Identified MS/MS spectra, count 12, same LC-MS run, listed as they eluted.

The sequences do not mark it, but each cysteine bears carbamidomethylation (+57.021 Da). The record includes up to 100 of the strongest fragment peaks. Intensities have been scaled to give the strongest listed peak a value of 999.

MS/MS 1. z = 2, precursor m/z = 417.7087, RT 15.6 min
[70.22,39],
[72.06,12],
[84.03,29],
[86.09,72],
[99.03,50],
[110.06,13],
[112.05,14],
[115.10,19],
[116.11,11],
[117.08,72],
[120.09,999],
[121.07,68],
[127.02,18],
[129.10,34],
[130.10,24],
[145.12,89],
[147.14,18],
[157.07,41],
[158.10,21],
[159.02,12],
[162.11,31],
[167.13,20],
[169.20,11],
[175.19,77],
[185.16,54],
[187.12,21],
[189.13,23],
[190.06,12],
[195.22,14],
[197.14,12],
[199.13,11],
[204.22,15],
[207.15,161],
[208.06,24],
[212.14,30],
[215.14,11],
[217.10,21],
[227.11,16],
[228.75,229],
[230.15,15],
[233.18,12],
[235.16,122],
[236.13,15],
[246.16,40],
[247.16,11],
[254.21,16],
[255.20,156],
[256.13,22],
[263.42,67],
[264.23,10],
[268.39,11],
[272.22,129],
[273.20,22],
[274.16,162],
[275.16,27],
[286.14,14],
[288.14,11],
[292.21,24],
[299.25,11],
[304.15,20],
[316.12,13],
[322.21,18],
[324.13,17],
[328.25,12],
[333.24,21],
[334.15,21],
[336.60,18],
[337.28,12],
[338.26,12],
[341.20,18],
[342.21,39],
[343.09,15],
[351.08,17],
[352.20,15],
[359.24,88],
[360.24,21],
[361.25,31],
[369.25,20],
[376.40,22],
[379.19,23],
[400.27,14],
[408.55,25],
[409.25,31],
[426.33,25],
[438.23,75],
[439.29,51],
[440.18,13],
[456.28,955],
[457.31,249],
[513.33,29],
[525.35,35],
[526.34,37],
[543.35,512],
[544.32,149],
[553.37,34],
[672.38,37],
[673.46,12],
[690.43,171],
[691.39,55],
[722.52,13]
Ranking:
1. GSFSPSPR (confident, 99%)
Modifications: none; Precursor mass error: -0.4 ppm; Measured neutral mass: 833.403 Da
Fragment annotation: 70.22 immonium P; 117.08 a2; 120.09 immonium F; 145.12 b2; 175.19 y1; 228.75 y4^2+; 255.20 y2-NH3; 272.22 y2; 274.16 b3-H2O; 292.21 b3; 342.21 y3-NH3; 359.24 y3; 360.24 y3 13C; 361.25 b4-H2O; 379.19 b4; 438.23 y4-H2O; 456.28 y4; 457.31 y4 13C; 525.35 y5-H2O; 526.34 y5-NH3; 543.35 y5; 544.32 y5 13C; 672.38 y6-H2O; 673.46 y6-H2O 13C; 690.43 y6; 691.39 y6 13C

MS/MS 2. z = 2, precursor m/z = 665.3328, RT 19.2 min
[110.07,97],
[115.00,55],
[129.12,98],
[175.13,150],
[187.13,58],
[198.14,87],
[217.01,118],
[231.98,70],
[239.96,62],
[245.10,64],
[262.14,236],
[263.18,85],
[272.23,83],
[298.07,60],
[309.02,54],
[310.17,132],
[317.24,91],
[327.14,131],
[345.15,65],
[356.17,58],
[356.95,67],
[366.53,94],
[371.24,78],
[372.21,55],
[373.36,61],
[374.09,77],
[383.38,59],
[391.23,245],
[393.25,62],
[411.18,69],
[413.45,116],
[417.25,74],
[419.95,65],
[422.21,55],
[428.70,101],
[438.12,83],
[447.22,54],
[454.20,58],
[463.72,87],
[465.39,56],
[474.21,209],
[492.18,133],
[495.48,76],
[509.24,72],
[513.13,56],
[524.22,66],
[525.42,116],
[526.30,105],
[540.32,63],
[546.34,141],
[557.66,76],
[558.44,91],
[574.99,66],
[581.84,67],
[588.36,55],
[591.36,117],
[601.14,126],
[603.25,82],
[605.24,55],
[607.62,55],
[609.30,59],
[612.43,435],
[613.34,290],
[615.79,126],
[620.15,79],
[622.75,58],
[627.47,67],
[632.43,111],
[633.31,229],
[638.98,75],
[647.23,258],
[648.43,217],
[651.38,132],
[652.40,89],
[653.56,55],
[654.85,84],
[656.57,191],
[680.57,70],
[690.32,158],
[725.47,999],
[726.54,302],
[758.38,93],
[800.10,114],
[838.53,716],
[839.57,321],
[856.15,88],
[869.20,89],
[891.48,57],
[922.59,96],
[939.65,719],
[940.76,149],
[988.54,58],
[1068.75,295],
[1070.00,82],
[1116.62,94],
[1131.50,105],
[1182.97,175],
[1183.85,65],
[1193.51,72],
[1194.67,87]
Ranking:
1. M[Oxidation]NETLLSAHAAR (confident, 99%)
Modifications: oxidation on M1; Precursor mass error: +0.3 ppm; Measured neutral mass: 1328.651 Da
Fragment annotation: 110.07 immonium H; 175.13 y1; 245.10 b2-NH3; 262.14 b2; 317.24 y3; 374.09 b3-NH3; 391.23 b3; 419.95 y8^2+; 454.20 y4; 474.21 b4-H2O; 492.18 b4; 525.42 y5; 588.36 b5-NH3; 605.24 b5; 612.43 y6; 656.57 precursor-H2O^2+; 725.47 y7; 726.54 y7 13C; 838.53 y8; 839.57 y8 13C; 922.59 y9-NH3; 939.65 y9; 940.76 y9 13C; 1068.75 y10

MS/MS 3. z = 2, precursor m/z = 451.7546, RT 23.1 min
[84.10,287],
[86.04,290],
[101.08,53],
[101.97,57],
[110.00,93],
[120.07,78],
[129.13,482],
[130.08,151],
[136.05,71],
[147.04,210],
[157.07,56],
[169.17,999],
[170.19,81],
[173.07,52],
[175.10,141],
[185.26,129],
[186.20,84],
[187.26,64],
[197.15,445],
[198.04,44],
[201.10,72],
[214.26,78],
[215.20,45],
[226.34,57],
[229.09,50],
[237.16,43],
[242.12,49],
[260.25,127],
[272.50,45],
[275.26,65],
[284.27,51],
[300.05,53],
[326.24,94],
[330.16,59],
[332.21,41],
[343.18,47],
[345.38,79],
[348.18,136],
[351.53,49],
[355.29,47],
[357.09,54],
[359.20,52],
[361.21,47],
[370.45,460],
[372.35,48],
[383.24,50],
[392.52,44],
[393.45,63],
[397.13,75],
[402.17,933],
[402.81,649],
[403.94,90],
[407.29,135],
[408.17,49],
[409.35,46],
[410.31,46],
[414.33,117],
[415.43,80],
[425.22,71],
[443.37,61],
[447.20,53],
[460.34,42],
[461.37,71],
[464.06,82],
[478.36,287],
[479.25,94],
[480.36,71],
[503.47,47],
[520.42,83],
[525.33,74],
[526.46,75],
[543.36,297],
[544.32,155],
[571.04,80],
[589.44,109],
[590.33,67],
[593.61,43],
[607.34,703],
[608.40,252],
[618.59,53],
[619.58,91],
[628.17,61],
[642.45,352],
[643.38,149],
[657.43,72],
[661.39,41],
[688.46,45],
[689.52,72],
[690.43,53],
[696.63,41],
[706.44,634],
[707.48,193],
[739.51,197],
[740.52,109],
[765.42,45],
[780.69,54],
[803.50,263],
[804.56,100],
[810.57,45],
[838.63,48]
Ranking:
1. VPVEAM[Oxidation]LK (confident, 99%)
Modifications: oxidation on M6; Precursor mass error: +0.4 ppm; Measured neutral mass: 901.495 Da
Fragment annotation: 86.04 immonium L/I; 129.13 y1-H2O; 147.04 y1; 169.17 a2; 197.15 b2; 260.25 y2; 402.17 y7^2+; 407.29 y3; 408.17 y3 13C; 425.22 b4; 478.36 y4; 479.25 y4 13C; 607.34 y5; 608.40 y5 13C; 688.46 y6-H2O; 706.44 y6; 707.48 y6 13C; 803.50 y7; 804.56 y7 13C

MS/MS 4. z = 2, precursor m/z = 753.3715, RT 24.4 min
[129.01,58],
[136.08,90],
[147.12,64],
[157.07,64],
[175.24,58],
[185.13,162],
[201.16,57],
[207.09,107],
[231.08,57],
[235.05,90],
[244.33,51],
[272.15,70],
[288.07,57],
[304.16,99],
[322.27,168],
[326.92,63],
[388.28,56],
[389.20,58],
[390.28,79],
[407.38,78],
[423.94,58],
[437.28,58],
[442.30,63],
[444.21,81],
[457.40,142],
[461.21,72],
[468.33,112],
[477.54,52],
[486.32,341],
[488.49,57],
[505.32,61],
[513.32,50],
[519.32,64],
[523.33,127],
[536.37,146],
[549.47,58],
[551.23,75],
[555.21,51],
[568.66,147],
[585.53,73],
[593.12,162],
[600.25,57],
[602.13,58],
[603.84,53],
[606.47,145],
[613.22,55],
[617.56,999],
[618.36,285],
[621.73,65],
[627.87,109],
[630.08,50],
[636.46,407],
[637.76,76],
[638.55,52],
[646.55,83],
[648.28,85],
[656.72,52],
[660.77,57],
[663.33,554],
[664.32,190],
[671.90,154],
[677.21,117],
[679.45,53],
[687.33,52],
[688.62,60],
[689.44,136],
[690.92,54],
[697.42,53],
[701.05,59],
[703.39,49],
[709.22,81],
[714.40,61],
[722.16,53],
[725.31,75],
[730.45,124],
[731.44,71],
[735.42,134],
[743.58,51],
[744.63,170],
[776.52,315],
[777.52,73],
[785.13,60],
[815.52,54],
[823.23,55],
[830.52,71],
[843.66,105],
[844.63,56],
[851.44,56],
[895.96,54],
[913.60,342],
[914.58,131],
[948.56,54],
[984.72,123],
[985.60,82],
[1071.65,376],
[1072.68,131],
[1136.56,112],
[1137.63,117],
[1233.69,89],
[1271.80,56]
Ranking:
1. YASISAHLGSEQSR (confident, 99%)
Modifications: none; Precursor mass error: +0.9 ppm; Measured neutral mass: 1504.728 Da
Fragment annotation: 175.24 y1; 207.09 a2; 244.33 y2-H2O; 304.16 b3-H2O; 322.27 b3; 390.28 y3; 407.38 a4; 457.40 y8^2+; 519.32 y4; 536.37 y10^2+; 593.12 y11^2+; 606.47 y5; 636.46 y12^2+; 663.33 y6; 664.32 y6 13C; 671.90 y13^2+; 730.45 b7; 731.44 b7 13C; 744.63 precursor-H2O^2+; 776.52 y7; 777.52 y7 13C; 815.52 a8; 843.66 b8; 844.63 b8 13C; 913.60 y8; 914.58 y8 13C; 984.72 y9; 985.60 y9 13C; 1071.65 y10; 1072.68 y10 13C; 1271.80 y12

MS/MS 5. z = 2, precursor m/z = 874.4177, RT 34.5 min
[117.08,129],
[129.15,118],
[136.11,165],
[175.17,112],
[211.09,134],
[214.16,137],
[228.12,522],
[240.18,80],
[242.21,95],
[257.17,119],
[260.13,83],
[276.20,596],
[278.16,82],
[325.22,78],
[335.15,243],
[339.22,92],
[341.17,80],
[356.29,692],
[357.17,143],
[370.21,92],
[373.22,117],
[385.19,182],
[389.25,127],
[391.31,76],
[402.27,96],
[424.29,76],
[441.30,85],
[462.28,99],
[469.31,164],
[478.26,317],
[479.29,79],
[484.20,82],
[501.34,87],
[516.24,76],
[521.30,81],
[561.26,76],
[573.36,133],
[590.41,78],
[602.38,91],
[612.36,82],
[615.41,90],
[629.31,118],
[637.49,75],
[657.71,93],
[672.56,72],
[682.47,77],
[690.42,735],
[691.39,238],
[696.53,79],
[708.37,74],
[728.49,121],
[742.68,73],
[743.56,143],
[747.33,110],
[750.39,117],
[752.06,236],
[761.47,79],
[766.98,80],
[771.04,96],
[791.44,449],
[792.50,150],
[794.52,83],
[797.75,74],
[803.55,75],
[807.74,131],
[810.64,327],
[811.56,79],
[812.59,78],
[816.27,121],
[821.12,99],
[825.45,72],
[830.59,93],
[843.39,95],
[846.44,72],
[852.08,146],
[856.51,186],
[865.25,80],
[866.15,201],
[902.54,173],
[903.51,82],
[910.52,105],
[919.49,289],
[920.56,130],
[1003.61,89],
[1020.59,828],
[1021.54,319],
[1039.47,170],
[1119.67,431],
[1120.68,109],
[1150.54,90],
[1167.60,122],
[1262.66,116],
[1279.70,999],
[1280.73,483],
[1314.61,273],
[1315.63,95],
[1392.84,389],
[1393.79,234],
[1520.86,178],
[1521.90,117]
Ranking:
1. VQQICVTQTPDSDTR (confident, 99%)
Modifications: only the fixed ones; Precursor mass error: +0.1 ppm; Measured neutral mass: 1746.821 Da
Fragment annotation: 175.17 y1; 228.12 b2; 276.20 y2; 339.22 b3-NH3; 356.29 b3; 357.17 b3 13C; 391.31 y3; 441.30 a4; 469.31 b4; 478.26 y4; 479.29 y4 13C; 612.36 b5-NH3; 629.31 b5; 690.42 y6; 691.39 y6 13C; 728.49 b6; 791.44 y7; 792.50 y7 13C; 919.49 y8; 920.56 y8 13C; 1020.59 y9; 1021.54 y9 13C; 1119.67 y10; 1120.68 y10 13C; 1262.66 y11-NH3; 1279.70 y11; 1280.73 y11 13C; 1392.84 y12; 1393.79 y12 13C; 1520.86 y13; 1521.90 y13 13C

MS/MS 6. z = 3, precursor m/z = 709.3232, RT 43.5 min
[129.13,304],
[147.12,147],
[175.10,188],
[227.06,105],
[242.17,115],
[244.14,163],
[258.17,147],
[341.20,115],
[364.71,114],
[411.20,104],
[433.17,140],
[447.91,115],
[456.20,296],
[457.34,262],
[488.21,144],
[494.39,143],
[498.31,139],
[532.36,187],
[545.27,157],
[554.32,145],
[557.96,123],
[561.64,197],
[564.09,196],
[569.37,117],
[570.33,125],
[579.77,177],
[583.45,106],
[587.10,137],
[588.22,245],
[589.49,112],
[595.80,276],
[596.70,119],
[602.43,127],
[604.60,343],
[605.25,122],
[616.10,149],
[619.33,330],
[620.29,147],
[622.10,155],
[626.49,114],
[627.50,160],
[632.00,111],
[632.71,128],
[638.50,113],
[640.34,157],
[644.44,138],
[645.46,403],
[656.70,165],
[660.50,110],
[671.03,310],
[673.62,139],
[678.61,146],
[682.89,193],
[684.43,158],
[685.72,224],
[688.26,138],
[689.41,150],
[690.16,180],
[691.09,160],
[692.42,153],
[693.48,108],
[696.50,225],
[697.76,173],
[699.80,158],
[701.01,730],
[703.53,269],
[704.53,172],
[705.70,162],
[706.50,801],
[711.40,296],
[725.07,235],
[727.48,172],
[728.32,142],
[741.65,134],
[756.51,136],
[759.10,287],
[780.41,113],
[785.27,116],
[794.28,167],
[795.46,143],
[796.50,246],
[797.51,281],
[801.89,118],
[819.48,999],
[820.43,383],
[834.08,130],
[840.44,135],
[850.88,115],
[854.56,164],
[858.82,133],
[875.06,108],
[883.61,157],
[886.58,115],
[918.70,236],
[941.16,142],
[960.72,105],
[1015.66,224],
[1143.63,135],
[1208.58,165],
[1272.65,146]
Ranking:
1. SSGM[Oxidation]DAKSPDDTVLSSVEER (confident, 99%)
Modifications: oxidation on M4; Precursor mass error: -0.2 ppm; Measured neutral mass: 2124.948 Da
Fragment annotation: 147.12 a2; 175.10 b2 or y1; 433.17 y3; 494.39 b5; 532.36 y4; 554.32 b11^2+; 604.60 b12^2+; 619.33 y5; 620.29 y5 13C; 645.46 b13-H2O^2+ or y18-H2O^3+; 689.41 y6-NH3; 703.53 precursor-H2O^3+; 706.50 y6; 780.41 b8; 819.48 y7; 820.43 y7 13C; 918.70 y8; 1208.58 b12

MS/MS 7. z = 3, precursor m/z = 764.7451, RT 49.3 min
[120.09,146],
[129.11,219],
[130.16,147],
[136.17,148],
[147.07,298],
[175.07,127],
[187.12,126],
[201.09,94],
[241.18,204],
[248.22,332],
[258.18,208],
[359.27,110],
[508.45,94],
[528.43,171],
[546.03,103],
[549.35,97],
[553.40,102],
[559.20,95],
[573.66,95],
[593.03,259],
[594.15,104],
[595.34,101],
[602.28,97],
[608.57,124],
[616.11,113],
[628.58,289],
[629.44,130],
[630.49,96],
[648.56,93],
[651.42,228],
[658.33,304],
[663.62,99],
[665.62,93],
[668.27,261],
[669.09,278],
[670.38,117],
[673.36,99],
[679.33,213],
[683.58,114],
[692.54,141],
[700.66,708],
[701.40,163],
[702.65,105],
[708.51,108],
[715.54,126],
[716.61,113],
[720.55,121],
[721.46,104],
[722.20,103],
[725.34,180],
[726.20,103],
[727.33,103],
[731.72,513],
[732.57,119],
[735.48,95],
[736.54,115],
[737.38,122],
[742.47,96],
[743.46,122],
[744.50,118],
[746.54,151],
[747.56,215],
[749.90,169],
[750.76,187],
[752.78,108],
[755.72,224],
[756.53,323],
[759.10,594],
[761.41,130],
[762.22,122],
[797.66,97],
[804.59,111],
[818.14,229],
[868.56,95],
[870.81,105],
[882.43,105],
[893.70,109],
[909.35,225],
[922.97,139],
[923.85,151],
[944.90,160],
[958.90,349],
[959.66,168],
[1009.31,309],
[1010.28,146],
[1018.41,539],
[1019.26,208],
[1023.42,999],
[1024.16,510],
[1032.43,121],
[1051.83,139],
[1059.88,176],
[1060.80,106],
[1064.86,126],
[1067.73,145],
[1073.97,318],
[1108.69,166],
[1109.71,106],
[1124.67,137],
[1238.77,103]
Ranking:
1. TRPPTPLETDEQRLPLAETK (confident, 99%)
Modifications: none; Precursor mass error: +0.6 ppm; Measured neutral mass: 2291.213 Da
Fragment annotation: 129.11 y1-H2O; 147.07 y1; 248.22 y2; 258.18 b2; 553.40 b5; 593.03 y10^2+; 658.33 y6; 683.58 b12^2+; 700.66 y12^2+; 756.53 y13-H2O^2+; 759.10 precursor-H2O^3+; 761.41 b13^2+; 818.14 b14^2+; 922.97 b16^2+; 958.90 b17^2+; 1018.41 y18^2+; 1023.42 b18^2+; 1073.97 b19^2+

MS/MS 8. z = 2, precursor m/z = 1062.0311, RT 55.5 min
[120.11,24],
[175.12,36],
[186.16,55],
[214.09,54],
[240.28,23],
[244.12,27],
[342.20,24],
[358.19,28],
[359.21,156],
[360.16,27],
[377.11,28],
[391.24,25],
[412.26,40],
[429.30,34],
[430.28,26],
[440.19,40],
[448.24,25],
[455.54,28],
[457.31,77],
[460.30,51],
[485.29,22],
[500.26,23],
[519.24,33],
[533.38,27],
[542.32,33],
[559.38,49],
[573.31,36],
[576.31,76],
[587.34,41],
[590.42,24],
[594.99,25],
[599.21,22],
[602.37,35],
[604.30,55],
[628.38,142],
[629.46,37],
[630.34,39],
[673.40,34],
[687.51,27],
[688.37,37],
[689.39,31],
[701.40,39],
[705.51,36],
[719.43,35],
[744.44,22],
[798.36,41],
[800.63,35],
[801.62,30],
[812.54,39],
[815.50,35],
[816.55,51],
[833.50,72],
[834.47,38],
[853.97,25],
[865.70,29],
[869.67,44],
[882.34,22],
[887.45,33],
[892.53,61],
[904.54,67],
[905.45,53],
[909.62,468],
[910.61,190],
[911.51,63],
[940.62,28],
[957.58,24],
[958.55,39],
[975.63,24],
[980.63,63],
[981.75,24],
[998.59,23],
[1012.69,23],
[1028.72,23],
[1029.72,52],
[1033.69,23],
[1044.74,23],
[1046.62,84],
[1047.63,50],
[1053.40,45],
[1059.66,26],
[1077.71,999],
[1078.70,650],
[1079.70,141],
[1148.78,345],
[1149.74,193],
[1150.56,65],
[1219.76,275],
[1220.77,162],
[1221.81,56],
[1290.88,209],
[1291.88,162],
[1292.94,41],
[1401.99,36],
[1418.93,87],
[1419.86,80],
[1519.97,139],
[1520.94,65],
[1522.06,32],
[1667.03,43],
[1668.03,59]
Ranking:
1. NVDGAFTQAAAPAPPSPATPSR (confident, 99%)
Modifications: none; Precursor mass error: +1.6 ppm; Measured neutral mass: 2122.048 Da
Fragment annotation: 120.11 immonium F; 175.12 y1; 186.16 a2; 358.19 a4; 359.21 y3; 360.16 y3 13C; 429.30 a5; 457.31 b5; 460.30 y4; 576.31 a6; 587.34 b6-NH3; 604.30 b6; 628.38 y6; 629.46 y6 13C; 687.51 b7-H2O; 688.37 b7-NH3; 705.51 b7; 812.54 y8; 815.50 b8-H2O; 816.55 b8-NH3; 833.50 b8; 834.47 b8 13C; 887.45 b9-NH3; 892.53 y9-NH3; 904.54 b9; 909.62 y9; 910.61 y9 13C; 957.58 b10-H2O; 958.55 b10-NH3; 975.63 b10; 980.63 y10; 981.75 y10 13C; 1046.62 b11; 1047.63 b11 13C; 1059.66 y11-H2O; 1077.71 y11; 1078.70 y11 13C; 1148.78 y12; 1149.74 y12 13C; 1219.76 y13; 1220.77 y13 13C; 1290.88 y14; 1291.88 y14 13C; 1418.93 y15; 1419.86 y15 13C; 1519.97 y16; 1520.94 y16 13C; 1667.03 y17

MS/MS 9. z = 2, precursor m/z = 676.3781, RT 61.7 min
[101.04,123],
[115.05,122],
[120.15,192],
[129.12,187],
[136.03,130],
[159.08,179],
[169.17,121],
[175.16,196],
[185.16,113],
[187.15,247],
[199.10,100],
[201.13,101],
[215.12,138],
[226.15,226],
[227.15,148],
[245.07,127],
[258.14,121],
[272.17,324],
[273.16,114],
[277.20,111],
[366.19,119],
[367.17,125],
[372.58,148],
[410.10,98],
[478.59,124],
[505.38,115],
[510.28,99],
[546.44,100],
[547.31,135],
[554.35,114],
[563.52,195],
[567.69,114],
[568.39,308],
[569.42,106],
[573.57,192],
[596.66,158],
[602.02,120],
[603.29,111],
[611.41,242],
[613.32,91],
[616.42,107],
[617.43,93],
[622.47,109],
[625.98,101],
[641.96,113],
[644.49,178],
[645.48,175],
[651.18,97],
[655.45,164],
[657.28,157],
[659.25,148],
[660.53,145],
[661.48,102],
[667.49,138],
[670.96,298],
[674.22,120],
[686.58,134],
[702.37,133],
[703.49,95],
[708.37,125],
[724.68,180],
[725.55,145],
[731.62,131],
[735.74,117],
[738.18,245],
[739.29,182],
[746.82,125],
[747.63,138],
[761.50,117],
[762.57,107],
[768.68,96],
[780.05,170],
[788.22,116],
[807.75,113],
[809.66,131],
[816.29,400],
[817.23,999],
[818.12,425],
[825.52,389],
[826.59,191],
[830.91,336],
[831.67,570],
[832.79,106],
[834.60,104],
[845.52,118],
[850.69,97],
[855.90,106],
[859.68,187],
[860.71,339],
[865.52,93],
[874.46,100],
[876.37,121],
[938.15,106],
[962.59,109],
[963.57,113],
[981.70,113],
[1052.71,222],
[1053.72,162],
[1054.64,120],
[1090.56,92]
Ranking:
1. WIAGVSGLPPQAR (probable, 90%)
Modifications: none; Precursor mass error: +0.6 ppm; Measured neutral mass: 1350.742 Da
Fragment annotation: 175.16 y1; 272.17 a2; 568.39 y5; 569.42 y5 13C; 667.49 precursor-H2O^2+; 825.52 y8; 826.59 y8 13C; 981.70 y10; 1052.71 y11; 1053.72 y11 13C

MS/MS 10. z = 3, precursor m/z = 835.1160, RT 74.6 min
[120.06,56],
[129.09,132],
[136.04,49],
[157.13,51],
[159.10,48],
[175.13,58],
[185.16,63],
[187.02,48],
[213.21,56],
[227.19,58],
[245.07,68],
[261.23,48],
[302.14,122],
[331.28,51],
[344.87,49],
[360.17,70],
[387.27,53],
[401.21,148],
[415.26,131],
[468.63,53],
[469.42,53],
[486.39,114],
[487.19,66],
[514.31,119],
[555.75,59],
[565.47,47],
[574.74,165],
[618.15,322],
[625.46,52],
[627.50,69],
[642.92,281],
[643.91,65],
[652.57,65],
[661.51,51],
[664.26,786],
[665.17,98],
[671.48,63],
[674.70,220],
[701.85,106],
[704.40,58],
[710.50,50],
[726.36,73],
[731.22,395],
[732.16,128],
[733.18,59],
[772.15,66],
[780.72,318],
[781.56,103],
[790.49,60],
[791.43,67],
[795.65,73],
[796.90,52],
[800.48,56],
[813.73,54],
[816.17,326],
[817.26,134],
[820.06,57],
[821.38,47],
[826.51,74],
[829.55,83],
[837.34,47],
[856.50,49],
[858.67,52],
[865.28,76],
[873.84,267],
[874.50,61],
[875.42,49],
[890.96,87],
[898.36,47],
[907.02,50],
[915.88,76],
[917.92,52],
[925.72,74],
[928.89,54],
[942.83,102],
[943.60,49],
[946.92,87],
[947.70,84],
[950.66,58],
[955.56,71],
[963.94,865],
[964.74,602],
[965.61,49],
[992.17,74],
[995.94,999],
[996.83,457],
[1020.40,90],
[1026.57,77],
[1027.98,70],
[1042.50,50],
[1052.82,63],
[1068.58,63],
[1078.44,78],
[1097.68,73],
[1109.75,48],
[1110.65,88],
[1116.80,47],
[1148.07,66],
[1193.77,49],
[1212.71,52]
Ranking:
1. VGEDLPM[Oxidation]DAVLLSPGAAVRPGAPVR (confident, 99%)
Modifications: oxidation on M7; Precursor mass error: -0.1 ppm; Measured neutral mass: 2502.326 Da
Fragment annotation: 129.09 a2; 175.13 y1; 401.21 b4; 486.39 a5; 514.31 b5; 574.74 y12^2+; 618.15 y13^2+; 664.26 y20^3+; 674.70 y14^2+; 701.85 y21^3+; 731.22 y15^2+; 780.72 y16^2+; 816.17 y17^2+; 829.55 precursor-H2O^3+; 873.84 y18^2+; 946.92 y19^2+; 995.94 y20^2+; 1109.75 y22^2+

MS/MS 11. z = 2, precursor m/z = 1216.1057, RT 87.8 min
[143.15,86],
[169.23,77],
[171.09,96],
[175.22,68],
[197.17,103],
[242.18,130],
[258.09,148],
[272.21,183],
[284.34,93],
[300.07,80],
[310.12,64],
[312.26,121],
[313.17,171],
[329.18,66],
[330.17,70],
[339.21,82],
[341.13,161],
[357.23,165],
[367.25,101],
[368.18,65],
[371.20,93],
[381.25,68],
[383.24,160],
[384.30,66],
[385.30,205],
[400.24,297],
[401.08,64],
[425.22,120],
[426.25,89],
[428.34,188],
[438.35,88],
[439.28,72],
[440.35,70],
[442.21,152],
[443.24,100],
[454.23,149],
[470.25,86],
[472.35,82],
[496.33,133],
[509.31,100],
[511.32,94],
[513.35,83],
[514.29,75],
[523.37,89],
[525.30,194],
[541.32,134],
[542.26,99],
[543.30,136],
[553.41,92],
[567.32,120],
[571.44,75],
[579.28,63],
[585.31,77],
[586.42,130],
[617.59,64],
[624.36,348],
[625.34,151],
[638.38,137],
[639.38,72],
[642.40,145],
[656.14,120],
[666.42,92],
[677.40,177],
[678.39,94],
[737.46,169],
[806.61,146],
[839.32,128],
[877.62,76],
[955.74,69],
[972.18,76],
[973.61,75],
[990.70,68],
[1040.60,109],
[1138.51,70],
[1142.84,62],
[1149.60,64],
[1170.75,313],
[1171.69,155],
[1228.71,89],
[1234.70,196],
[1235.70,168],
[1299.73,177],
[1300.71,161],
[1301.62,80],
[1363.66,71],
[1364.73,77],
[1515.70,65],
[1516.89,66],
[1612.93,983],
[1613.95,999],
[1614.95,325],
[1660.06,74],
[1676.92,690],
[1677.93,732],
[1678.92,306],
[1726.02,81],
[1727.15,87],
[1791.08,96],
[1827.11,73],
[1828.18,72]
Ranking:
1. AVAADLTLPTDEPM[Oxidation]IAEYELPR (confident, 99%)
Modifications: oxidation on M14; Precursor mass error: -0.8 ppm; Measured neutral mass: 2430.197 Da
Fragment annotation: 143.15 a2; 171.09 b2; 175.22 y1; 242.18 b3; 272.21 y2; 313.17 b4; 367.25 y3-H2O; 385.30 y3; 400.24 a5; 428.34 b5; 496.33 y4-H2O; 513.35 a6; 514.29 y4; 523.37 b6-H2O; 541.32 b6; 624.36 b7-H2O; 625.34 b7-H2O 13C; 642.40 b7; 677.40 y5; 678.39 y5 13C; 737.46 b8-H2O; 877.62 y7; 973.61 y8-NH3; 990.70 y8; 1040.60 a11; 1234.70 y10; 1235.70 y10 13C; 1363.66 y11; 1676.92 y14; 1677.93 y14 13C

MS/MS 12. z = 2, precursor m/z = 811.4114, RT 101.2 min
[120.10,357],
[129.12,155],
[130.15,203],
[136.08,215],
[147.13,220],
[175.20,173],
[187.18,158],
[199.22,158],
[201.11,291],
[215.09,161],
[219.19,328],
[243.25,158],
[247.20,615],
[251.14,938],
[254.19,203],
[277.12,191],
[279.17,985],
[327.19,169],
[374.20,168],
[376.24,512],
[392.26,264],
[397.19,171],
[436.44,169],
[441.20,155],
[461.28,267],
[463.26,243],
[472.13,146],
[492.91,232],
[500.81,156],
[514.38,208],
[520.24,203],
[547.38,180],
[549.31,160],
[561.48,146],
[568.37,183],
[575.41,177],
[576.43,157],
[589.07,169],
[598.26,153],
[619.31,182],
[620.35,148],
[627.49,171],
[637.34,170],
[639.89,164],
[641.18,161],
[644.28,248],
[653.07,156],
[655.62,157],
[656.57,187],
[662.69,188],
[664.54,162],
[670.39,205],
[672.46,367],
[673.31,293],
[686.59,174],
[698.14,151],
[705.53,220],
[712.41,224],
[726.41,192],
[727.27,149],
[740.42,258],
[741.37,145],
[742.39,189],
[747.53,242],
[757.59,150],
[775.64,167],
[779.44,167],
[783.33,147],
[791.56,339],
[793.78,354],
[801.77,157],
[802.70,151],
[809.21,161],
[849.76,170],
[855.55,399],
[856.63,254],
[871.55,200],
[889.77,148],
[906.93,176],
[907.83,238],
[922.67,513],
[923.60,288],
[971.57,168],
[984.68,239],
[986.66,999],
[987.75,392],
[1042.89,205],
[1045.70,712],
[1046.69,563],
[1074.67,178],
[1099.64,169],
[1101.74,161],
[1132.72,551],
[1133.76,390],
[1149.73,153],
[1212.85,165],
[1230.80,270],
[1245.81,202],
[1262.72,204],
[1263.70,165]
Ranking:
1. DYIEDPRLM[Oxidation]LLDL (confident, 99%)
Modifications: oxidation on M9; Precursor mass error: +0.8 ppm; Measured neutral mass: 1620.808 Da
Fragment annotation: 136.08 immonium Y; 247.20 y2; 251.14 a2; 279.17 b2; 374.20 b3-H2O; 392.26 b3; 672.46 y11^2+; 871.55 y7-H2O or b7-H2O; 986.66 y8; 987.75 y8 13C; 1101.74 y9; 1230.80 y10; 1262.72 b10; 1263.70 b10 13C

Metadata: The analysed material came from Toxoplasma gondii. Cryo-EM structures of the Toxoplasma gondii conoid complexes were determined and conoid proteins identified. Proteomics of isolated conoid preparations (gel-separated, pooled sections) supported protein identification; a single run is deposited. The proteins were cleaved with trypsin. Instrument = Orbitrap Eclipse. Low-resolution MS/MS; allow 0.5 m/z on fragment masses.